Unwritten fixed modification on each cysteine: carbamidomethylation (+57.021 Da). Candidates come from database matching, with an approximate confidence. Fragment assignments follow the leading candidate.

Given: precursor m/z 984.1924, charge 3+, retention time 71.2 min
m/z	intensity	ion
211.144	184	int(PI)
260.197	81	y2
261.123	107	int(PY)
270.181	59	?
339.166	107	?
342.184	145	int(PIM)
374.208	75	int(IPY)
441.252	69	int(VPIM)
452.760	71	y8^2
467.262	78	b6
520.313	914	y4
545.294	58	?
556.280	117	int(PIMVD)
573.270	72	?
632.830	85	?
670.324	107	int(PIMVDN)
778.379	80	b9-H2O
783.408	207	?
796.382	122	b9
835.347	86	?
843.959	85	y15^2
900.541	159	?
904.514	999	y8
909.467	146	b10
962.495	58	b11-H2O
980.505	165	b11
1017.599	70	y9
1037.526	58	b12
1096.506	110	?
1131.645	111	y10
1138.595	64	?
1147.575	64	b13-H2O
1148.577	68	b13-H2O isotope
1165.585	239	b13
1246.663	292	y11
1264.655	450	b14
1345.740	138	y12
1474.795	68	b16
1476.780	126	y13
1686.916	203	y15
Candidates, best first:
1. GAGPALN(+0.98)DVLAGQVPIMVDNLPSSIPYIK (high, 95%)
PTMs: deamidation on N7
Formula: C133H216N32O41S
Precursor mass error: +1.1 ppm
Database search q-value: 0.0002
Protein: Probable extra-cytoplasmic solute receptor (H16_A0592, Q0KE31)
Species: Cupriavidus necator
Precursor neutral mass: 2949.555 Da
Residues whose order the peaks leave open: G1-L6, N7-V9, P15-I16, P22-I25, P26-Y27, I28-K29

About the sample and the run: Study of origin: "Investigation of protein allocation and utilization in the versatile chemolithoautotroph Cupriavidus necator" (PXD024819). The sample derives from Cupriavidus necator H16. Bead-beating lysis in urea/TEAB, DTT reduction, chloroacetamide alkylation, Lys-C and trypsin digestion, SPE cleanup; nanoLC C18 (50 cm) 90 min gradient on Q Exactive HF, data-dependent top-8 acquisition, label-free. The proteins had been digested by trypsin. Tandem mass spectra were obtained on Q Exactive HF by means of HCD fragmentation.